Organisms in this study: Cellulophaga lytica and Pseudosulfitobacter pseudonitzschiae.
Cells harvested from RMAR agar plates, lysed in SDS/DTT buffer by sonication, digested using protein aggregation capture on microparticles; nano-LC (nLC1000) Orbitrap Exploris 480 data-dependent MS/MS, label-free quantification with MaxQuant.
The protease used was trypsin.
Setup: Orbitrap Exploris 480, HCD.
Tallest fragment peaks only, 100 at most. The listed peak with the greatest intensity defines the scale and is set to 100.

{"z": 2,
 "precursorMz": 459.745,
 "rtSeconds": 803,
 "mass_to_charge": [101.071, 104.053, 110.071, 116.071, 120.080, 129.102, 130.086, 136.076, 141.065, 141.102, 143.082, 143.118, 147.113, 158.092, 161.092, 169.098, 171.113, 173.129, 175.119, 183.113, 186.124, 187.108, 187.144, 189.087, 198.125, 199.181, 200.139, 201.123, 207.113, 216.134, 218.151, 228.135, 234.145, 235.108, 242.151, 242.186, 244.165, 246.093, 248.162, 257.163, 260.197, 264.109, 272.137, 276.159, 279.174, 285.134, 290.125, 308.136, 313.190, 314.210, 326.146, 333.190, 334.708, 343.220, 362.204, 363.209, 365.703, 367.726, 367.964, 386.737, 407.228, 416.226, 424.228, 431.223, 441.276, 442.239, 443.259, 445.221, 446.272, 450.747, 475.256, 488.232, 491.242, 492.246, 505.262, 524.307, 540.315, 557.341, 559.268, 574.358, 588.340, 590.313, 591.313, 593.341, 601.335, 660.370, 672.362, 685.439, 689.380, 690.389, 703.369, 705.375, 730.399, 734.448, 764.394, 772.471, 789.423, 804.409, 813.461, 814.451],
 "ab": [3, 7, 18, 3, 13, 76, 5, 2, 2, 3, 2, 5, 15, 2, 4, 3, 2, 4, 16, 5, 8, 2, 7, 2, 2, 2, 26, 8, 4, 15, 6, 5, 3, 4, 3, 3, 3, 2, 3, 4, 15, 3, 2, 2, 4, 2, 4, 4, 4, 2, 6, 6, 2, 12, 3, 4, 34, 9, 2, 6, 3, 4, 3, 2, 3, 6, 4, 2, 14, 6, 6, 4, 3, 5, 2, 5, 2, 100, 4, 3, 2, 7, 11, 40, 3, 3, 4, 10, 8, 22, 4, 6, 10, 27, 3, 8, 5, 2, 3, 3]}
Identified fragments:
  593.341 y5
  365.703 y6++
  110.071 immonium H
  175.119 y1
  446.272 y4
  120.080 immonium F
  730.399 y6
  333.190 y3
  326.146 b3
  416.226 y7++
  308.136 b3-H2O
  161.092 a2
  189.087 b2
  158.092 y1-NH3
Sequence: STHFLGTR
Confidence: confident
Modifications: none
Intensity explained: 22%
Cleavages seen: 6 of 7
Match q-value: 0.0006
Species: Cellulophaga lytica
Precursor neutral mass: 917.475 Da
Order not shown by the fragments: G6-T7